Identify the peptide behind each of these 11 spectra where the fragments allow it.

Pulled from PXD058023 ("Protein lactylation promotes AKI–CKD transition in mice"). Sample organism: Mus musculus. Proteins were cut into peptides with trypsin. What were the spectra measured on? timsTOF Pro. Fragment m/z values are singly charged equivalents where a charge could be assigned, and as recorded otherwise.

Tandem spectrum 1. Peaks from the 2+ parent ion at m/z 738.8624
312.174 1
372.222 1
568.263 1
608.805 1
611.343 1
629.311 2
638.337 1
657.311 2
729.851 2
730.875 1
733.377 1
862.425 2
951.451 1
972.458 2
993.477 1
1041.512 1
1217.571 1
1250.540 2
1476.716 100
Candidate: LIDYEK[+58.0055]MVDHR
Chance of being right: 0.40
Other contenders: none of these (prob. 0.60)
Matched peaks:
m/z 312.174: y2
m/z 657.311: y5
m/z 972.458: y7
m/z 568.263: y8²⁺
m/z 1250.540: y9
m/z 951.451: b7
m/z 729.851: prec-H2O²⁺
m/z 1476.716: prec

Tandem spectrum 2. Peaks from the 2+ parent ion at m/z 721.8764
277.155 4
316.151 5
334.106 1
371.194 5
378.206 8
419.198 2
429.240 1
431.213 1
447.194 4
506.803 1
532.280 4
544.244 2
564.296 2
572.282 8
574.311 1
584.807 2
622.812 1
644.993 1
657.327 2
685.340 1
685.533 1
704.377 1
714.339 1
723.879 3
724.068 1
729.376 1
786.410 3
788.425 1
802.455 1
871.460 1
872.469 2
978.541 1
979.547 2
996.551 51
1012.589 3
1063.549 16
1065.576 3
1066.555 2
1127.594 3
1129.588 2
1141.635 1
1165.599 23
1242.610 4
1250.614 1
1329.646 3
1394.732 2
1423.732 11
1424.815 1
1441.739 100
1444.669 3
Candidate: LSDMPLK[+86.0368]SFYR
Chance of being right: 0.90
Other contenders: none
Intensity explained: 31%
Matched peaks:
m/z 572.282: y4
m/z 786.410: y5
m/z 996.551: y7
m/z 1127.594: y8
m/z 564.296: y8²⁺
m/z 1242.610: y9
m/z 1329.646: y10
m/z 316.151: b3
m/z 447.194: b4
m/z 544.244: b5
m/z 657.327: b6
m/z 871.460: b7
m/z 978.541: y7-H2O
m/z 1250.614: b10-H2O
m/z 419.198: a4
m/z 334.106: internal SDM

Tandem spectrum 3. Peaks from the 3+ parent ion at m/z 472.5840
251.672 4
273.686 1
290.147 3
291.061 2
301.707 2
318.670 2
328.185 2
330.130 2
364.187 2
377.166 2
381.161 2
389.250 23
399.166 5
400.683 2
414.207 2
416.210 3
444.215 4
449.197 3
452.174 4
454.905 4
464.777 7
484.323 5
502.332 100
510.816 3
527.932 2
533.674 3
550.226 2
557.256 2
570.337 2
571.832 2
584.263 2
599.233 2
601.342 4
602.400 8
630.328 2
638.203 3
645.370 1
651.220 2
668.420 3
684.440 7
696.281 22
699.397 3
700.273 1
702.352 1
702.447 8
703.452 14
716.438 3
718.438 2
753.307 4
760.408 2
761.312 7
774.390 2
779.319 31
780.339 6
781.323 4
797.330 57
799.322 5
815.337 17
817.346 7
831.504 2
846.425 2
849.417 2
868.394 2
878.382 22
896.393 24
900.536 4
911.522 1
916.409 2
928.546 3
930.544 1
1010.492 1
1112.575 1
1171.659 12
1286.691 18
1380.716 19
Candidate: EDDKPETVIK[+86.0368]R
Chance of being right: 0.90
Other contenders: none
Intensity explained: 58%
Matched peaks:
m/z 389.250: y2
m/z 502.332: y3
m/z 251.672: y3²⁺
m/z 702.447: y5
m/z 831.504: y6
m/z 928.546: y7
m/z 464.777: y7²⁺
m/z 1171.659: y9
m/z 1286.691: y10
m/z 815.337: b7
m/z 484.323: y3-H2O
m/z 684.440: y5-H2O
m/z 911.522: y7-NH3
m/z 696.281: b6-H2O
m/z 797.330: b7-H2O
m/z 399.166: b7-H2O²⁺
m/z 896.393: b8-H2O
m/z 449.197: b8-NH3²⁺

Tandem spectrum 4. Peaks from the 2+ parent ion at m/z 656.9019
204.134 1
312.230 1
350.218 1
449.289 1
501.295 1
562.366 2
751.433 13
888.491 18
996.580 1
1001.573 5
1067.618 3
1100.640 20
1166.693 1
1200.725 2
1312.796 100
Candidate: IVVLHGYK[+86.0368]AVK
Chance of being right: 0.85
Other contenders: none of these (prob. 0.15)
Intensity explained: 99%
Matched peaks:
m/z 751.433: y6
m/z 888.491: y7
m/z 1001.573: y8
m/z 501.295: y8²⁺
m/z 1100.640: y9
m/z 312.230: b3
m/z 562.366: b5
m/z 996.580: b8
m/z 1067.618: b9
m/z 1166.693: b10
m/z 1312.796: prec
m/z 350.218: internal VLH
m/z 449.289: internal VVLH

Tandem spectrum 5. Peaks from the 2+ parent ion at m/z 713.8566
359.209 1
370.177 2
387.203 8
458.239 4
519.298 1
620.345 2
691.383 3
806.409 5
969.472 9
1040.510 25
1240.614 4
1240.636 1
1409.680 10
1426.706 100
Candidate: WK[+72.0211]AYDATC[+57.0215]LVK
Chance of being right: 0.90
Other contenders: none
Intensity explained: 91%
Matched peaks:
m/z 519.298: y4
m/z 620.345: y5
m/z 691.383: y6
m/z 806.409: y7
m/z 969.472: y8
m/z 1040.510: y9
m/z 387.203: b2
m/z 458.239: b3
m/z 370.177: b2-NH3
m/z 359.209: a2
m/z 1426.706: prec

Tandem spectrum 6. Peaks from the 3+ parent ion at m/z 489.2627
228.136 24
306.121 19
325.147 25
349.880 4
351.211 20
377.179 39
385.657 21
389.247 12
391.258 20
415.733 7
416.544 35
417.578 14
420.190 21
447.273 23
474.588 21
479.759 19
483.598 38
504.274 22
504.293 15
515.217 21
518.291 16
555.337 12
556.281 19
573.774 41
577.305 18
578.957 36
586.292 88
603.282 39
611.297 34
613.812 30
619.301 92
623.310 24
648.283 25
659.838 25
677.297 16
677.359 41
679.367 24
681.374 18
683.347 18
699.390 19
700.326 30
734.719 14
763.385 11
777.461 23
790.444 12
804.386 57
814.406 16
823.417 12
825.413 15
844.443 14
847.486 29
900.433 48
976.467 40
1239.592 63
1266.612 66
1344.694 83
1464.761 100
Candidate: LLQHGINADDK[+86.0368]R
Chance of being right: 0.90
Other contenders: none
Intensity explained: 23%
Matched peaks:
m/z 389.247: y2
m/z 504.274: y3
m/z 619.301: y4
m/z 804.386: y6
m/z 556.281: y9²⁺
m/z 1239.592: y10
m/z 847.486: b8
m/z 900.433: y7-NH3
m/z 611.297: y10-H2O²⁺
m/z 415.733: b8-NH3²⁺

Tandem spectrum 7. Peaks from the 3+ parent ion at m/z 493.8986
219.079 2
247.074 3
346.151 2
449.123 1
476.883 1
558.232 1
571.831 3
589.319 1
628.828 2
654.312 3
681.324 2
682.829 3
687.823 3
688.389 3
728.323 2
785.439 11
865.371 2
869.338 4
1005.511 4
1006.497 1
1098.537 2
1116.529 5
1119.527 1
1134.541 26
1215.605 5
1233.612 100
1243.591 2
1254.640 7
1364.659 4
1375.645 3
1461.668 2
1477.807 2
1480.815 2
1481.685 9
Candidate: DMVEK[+86.0368]HSDFASK
Chance of being right: 0.40
Other contenders: none of these (prob. 0.60)
Matched peaks:
m/z 654.312: y6
m/z 1005.511: y8
m/z 1134.541: y9
m/z 1233.612: y10
m/z 1364.659: y11
m/z 682.829: y11²⁺
m/z 247.074: b2
m/z 1116.529: y9-H2O
m/z 1215.605: y10-H2O
m/z 219.079: a2

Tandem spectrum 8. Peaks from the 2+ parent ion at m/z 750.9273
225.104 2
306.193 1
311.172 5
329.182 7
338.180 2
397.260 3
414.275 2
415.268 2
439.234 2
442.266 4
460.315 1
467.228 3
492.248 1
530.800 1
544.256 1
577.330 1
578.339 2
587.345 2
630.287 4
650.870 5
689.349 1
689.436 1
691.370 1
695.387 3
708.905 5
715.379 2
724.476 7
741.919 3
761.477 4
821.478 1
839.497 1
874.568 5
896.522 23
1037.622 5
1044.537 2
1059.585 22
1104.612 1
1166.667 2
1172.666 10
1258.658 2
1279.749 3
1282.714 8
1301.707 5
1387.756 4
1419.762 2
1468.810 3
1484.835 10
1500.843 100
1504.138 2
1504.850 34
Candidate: ISQLYGDLK[+86.0368]HLK
Chance of being right: 0.90
Other contenders: none
Intensity explained: 64%
Matched peaks:
m/z 397.260: y3
m/z 724.476: y5
m/z 839.497: y6
m/z 896.522: y7
m/z 1059.585: y8
m/z 1172.666: y9
m/z 650.870: y10²⁺
m/z 1387.756: y11
m/z 329.182: b3
m/z 442.266: b4
m/z 1104.612: b9
m/z 821.478: y6-H2O
m/z 1282.714: y10-H2O
m/z 311.172: b3-H2O
m/z 414.275: a4
m/z 741.919: prec-H2O²⁺
m/z 1500.843: prec
m/z 492.248: internal SQLY

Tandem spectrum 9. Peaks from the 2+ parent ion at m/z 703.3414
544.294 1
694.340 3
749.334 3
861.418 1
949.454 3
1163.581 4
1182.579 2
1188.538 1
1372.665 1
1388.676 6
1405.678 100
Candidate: HSFC[+57.0215]EVLK[+72.0211]DAK
Chance of being right: 0.35
Other contenders: none of these (prob. 0.65)
Matched peaks:
m/z 1188.538: b9
m/z 1163.581: y9-H2O
m/z 694.340: prec-H2O²⁺
m/z 1405.678: prec

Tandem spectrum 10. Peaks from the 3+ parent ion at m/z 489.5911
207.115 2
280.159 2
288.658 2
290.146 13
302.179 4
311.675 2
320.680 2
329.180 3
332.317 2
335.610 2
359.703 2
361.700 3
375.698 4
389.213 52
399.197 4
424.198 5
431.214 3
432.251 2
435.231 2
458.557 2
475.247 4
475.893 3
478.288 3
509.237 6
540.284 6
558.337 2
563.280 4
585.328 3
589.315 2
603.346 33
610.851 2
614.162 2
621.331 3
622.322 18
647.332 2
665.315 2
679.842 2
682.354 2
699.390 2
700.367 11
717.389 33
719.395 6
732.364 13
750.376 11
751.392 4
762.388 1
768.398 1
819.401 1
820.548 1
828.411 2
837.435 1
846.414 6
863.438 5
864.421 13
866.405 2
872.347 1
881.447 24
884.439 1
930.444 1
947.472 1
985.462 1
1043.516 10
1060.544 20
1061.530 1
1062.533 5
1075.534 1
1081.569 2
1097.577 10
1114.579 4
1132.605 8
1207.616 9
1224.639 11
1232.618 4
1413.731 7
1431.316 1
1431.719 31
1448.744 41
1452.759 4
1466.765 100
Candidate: EIHELQNK[+86.0368]VDR
Chance of being right: 0.90
Other contenders: none
Intensity explained: 60%
Matched peaks:
m/z 290.146: y2
m/z 389.213: y3
m/z 603.346: y4
m/z 302.179: y4²⁺
m/z 717.389: y5
m/z 1224.639: y9
m/z 509.237: b4
m/z 622.322: b5
m/z 750.376: b6
m/z 375.698: b6²⁺
m/z 864.421: b7
m/z 589.315: b9²⁺
m/z 585.328: y4-H2O
m/z 699.390: y5-H2O
m/z 700.367: y5-NH3
m/z 828.411: y6-NH3
m/z 1207.616: y9-NH3
m/z 732.364: b6-H2O
m/z 846.414: b7-H2O
m/z 424.198: b7-NH3²⁺
m/z 1060.544: b8-H2O
m/z 1061.530: b8-NH3
m/z 1466.765: prec
m/z 329.180: internal NK[+86.0368]

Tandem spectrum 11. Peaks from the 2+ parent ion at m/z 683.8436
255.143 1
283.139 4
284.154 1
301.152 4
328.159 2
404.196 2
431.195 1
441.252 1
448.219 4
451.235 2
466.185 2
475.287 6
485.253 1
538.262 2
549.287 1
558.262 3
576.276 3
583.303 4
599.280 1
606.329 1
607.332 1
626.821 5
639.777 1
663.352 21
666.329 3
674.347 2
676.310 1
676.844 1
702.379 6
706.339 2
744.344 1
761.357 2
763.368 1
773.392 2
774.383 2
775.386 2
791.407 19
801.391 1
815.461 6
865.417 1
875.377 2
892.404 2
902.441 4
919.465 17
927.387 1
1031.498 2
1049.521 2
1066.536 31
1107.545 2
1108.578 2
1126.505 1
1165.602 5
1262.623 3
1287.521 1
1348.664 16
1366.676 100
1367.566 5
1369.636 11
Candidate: NSVFQQGMK[+86.0368]NK
Chance of being right: 0.85
Other contenders: none of these (prob. 0.15)
Intensity explained: 73%
Matched peaks:
m/z 475.287: y3
m/z 606.329: y4
m/z 663.352: y5
m/z 791.407: y6
m/z 919.465: y7
m/z 1066.536: y8
m/z 1165.602: y9
m/z 583.303: y9²⁺
m/z 626.821: y10²⁺
m/z 301.152: b3
m/z 448.219: b4
m/z 576.276: b5
m/z 761.357: b7
m/z 892.404: b8
m/z 774.383: y6-NH3
m/z 902.441: y7-NH3
m/z 283.139: b3-H2O
m/z 431.195: b4-NH3
m/z 558.262: b5-H2O
m/z 875.377: b8-NH3
m/z 1366.676: prec
m/z 404.196: internal FQQ